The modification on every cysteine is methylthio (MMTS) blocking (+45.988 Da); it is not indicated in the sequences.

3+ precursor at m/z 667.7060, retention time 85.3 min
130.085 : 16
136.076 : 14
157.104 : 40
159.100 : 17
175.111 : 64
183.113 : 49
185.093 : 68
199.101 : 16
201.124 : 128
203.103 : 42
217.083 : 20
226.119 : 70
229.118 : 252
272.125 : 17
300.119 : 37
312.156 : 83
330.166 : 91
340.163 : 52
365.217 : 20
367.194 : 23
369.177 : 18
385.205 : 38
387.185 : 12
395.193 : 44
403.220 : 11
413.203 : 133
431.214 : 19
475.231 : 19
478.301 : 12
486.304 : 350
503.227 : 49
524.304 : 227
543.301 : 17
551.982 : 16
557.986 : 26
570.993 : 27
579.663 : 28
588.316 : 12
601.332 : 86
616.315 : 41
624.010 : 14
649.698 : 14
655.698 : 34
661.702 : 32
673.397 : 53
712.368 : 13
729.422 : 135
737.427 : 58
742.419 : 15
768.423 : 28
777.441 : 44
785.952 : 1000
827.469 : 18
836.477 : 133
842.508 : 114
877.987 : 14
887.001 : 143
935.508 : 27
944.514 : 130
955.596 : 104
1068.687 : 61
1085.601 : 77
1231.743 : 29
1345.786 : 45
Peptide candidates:
* LDTTPQNYLLIKDPITR (50%)
* LDTTPQNYILIKDPITR (50%)
Fragment annotation (best match): Imm-Y (136.076); int(TT-H2O) (185.093); a2 (201.124); int(TT) (203.103); int(DT) (217.083); int(PQ) (226.119); b2 (229.118); b3-H2O (312.156); b3 (330.166); int(PQN) (340.163); y6++ (365.217); a4 (403.220); b4-H2O (413.203); b4 (431.214); y8++ (478.301); y4 (486.304); int(PQNY) (503.227); y14+++ (557.986); y5 (601.332); p-H2O+++ (661.702); y11++ (673.397); y6 (729.422); y12++ (737.427); y13-NH3++ (777.441); y13++ (785.952); y14-H2O++ (827.469); y14++ (836.477); y7 (842.508); y15-H2O++ (877.987); y15++ (887.001); y16-H2O++ (935.508); y16++ (944.514); y8 (955.596); y9 (1068.687); y10 (1231.743); y11 (1345.786)

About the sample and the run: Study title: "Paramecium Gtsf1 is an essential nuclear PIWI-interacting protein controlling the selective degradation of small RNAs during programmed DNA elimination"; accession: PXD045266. This one is from Paramecium triaurelia. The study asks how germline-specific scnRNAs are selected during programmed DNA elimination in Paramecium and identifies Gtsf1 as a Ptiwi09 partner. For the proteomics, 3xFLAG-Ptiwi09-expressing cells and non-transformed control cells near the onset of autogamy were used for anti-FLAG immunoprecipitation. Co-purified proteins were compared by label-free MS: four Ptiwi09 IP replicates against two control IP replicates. Recorded for this sample: strain: 51; material: whole cells; time: about 1.5 h before onset of autogamy; extract: anti-FLAG immunoprecipitation. Protein cleavage by trypsin. Recorded on LTQ Orbitrap Elite.